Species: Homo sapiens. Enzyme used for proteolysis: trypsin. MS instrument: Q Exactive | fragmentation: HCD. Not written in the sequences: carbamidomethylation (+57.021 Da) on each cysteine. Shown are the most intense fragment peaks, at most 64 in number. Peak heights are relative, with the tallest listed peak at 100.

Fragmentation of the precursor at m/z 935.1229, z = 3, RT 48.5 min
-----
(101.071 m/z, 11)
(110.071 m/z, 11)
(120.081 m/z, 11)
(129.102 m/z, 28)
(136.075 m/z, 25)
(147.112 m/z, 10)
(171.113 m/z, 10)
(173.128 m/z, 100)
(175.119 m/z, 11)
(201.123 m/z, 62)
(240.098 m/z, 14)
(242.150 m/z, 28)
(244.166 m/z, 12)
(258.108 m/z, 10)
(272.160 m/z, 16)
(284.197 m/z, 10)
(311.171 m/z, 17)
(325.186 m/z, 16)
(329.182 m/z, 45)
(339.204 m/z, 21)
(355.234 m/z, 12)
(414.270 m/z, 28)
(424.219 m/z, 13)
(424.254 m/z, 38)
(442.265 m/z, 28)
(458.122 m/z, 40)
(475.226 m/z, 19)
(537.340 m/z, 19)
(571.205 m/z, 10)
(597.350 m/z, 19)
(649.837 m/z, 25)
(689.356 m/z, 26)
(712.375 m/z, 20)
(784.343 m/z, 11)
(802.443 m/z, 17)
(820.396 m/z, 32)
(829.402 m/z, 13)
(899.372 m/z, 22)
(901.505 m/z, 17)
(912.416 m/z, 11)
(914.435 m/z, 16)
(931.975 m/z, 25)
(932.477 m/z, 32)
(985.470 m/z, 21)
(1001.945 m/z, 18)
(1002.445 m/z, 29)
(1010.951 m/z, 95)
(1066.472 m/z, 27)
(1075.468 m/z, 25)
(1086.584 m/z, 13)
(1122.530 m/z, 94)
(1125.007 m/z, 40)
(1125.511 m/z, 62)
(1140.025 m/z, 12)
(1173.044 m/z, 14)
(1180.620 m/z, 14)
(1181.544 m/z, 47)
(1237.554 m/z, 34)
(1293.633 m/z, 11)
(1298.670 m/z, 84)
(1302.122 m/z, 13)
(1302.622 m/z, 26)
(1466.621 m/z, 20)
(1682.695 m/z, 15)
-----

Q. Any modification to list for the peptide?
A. Yes; deamidation on N17.

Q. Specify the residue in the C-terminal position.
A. It is lysine (K).

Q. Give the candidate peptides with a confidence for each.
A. TVAGIIVEPIQSEGGDN[Deamidated]HASDDFFRK
Confidence: 99%
Runners-up: -

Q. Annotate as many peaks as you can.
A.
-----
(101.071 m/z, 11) imm(Q)
(110.071 m/z, 11) imm(H)
(120.081 m/z, 11) imm(F)
(129.102 m/z, 28) y1-H2O
(136.075 m/z, 25) none
(147.112 m/z, 10) y1
(171.113 m/z, 10) int VA
(173.128 m/z, 100) a2
(175.119 m/z, 11) none
(201.123 m/z, 62) b2
(240.098 m/z, 14) none
(242.150 m/z, 28) int IQ
(244.166 m/z, 12) a3
(258.108 m/z, 10) none
(272.160 m/z, 16) b3
(284.197 m/z, 10) int GII
(311.171 m/z, 17) b4-H2O
(325.186 m/z, 16) none
(329.182 m/z, 45) b4
(339.204 m/z, 21) int PIQ
(355.234 m/z, 12) int AGII
(414.270 m/z, 28) a5
(424.219 m/z, 13) none
(424.254 m/z, 38) b5-H2O
(442.265 m/z, 28) b5
(458.122 m/z, 40) none
(475.226 m/z, 19) none
(537.340 m/z, 19) b6-H2O
(571.205 m/z, 10) none
(597.350 m/z, 19) y4
(649.837 m/z, 25) none
(689.356 m/z, 26) none
(712.375 m/z, 20) y5
(784.343 m/z, 11) none
(802.443 m/z, 17) none
(820.396 m/z, 32) none
(829.402 m/z, 13) none
(899.372 m/z, 22) none
(901.505 m/z, 17) none
(912.416 m/z, 11) none
(914.435 m/z, 16) y7
(931.975 m/z, 25) none
(932.477 m/z, 32) none
(985.470 m/z, 21) y8
(1001.945 m/z, 18) y18-H2O++
(1002.445 m/z, 29) y18-NH3++
(1010.951 m/z, 95) y18++
(1066.472 m/z, 27) y19-H2O++
(1075.468 m/z, 25) y19++
(1086.584 m/z, 13) none
(1122.530 m/z, 94) y9
(1125.007 m/z, 40) y20++
(1125.511 m/z, 62) y20++ M+1
(1140.025 m/z, 12) none
(1173.044 m/z, 14) y21-NH3++
(1180.620 m/z, 14) none
(1181.544 m/z, 47) y21++
(1237.554 m/z, 34) y10
(1293.633 m/z, 11) none
(1298.670 m/z, 84) none
(1302.122 m/z, 13) y24++
(1302.622 m/z, 26) y24++ M+1
(1466.621 m/z, 20) y13
(1682.695 m/z, 15) y15
-----

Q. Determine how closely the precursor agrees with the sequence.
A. The theoretical m/z is 935.1226, which gives an error of +0.3 ppm.

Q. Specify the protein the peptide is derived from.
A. 4-aminobutyrate aminotransferase, mitochondrial (ABAT, P80404), residues 286 to 311.

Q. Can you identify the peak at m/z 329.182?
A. The peak at m/z 329.182 is assigned to b4, which represents the first 4 residues (TVAG), charge 1+.

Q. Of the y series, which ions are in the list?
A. y1, y4, y5, y7, y8, y9, y10, y13, y15, y18, y19, y20, y21 and y24.